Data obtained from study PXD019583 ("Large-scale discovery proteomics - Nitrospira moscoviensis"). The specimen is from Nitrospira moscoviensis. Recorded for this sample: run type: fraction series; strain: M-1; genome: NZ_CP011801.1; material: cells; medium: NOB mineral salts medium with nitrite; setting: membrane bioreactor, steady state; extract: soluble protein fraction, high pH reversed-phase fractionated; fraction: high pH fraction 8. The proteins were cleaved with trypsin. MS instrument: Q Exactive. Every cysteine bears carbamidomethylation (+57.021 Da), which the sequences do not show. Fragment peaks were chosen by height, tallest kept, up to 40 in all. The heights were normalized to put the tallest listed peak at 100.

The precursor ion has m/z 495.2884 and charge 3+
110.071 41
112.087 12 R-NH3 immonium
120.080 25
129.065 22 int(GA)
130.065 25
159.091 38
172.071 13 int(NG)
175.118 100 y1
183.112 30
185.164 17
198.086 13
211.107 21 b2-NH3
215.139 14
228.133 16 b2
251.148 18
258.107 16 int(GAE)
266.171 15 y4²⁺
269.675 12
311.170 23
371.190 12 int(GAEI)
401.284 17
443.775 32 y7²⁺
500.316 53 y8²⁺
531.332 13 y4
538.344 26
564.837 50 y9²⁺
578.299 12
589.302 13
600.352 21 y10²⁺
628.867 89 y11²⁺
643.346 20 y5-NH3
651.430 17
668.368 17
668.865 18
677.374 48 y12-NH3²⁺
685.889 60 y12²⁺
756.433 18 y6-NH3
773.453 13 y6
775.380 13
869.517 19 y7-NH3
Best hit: LNGAEILLESLRR - 0.99
PTMs: none; Bond coverage: 9 of 12; From protein: Acetolactate synthase (ilvI, A0A0K2G8J7); Stretches of unproven order: L8-E9, S10-R12